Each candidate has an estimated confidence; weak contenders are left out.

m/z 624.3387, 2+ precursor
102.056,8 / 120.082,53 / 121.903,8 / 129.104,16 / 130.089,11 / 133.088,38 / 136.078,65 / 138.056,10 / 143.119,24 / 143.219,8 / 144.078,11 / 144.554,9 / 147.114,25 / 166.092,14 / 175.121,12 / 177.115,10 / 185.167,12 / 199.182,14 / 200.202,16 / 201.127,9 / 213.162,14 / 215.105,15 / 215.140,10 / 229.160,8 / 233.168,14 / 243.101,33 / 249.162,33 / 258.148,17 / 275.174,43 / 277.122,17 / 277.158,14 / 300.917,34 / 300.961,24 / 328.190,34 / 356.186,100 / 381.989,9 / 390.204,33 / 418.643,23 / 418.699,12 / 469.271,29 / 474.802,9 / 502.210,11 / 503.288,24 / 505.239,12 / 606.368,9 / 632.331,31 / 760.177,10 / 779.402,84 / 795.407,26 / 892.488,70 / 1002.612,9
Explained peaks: 356.186 b3; 779.402 y6; 892.488 y7; 120.082 F immonium; 275.174 y2; 328.190 a3; 390.204 y3; 243.101 b2; 632.331 y5; 469.271 b4; 147.114 y1; 503.288 y4; 258.148 y2-NH3; 277.122 FE internal; 129.104 y1-H2O; 215.105 a2; 213.162 VL internal; 505.239 FELD internal; 185.167 VL-CO internal; 130.089 y1-NH3; 102.056 E immonium
Assignment: [+27.9949]-DVLLFELDQK - probable
Elemental formula: C57H90N12O19 | Calculated monoisotopic mass: 1246.6445 Da | Error: +14.7 ppm | Protein's organism: Leuconostoc gelidum | Residues the ladder does not order: D1-V2

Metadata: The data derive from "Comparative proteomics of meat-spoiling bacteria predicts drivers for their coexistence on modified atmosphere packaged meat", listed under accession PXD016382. Sample details: material: bacterial cells; medium: meat simulation medium; time: exponential growth phase. Protease used: trypsin. These are HCD spectra acquired on Q Exactive HF-X.